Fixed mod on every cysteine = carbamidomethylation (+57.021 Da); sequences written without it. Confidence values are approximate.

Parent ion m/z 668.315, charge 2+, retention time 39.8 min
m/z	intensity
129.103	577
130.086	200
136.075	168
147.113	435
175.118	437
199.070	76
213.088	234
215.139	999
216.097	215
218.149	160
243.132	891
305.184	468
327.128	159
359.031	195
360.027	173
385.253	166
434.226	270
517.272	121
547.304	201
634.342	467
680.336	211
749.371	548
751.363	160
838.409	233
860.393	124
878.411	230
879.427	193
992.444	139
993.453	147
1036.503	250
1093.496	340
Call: IETNEN(+0.98)SLESAK [99%]
Modifications: deamidation on N6 | Calculated mass: 1334.6202 Da | Explained intensity: 70% | Bond coverage: 10 of 11 | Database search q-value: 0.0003 | Protein: Cytoskeleton-associated protein 4 (Ckap4, D3ZH41) | Protein positions: 540-551 | Taxon: Rattus norvegicus
Peak assignments: 147.11 -> y1; 218.15 -> y2; 305.18 -> y3; 434.23 -> y4; 547.30 -> y5; 634.34 -> y6; 749.37 -> y7; 878.41 -> y8; 992.44 -> y9; 1093.50 -> y10; 243.13 -> b2; 129.10 -> y1-H2O; 130.09 -> y1-NH3; 860.39 -> y8-H2O; 215.14 -> a2; 216.10 -> int TN; 993.45 -> y9 M+1

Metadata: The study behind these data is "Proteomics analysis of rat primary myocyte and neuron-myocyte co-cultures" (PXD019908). This one is from Rattus norvegicus. Cell lysates run briefly into SDS-PAGE, in-gel reduction, alkylation and trypsin digestion; nanoLC on 50 cm C18 column with 2 h gradient, Q Exactive label-free DDA. Enzyme used for proteolysis: trypsin. Recorded on Q Exactive.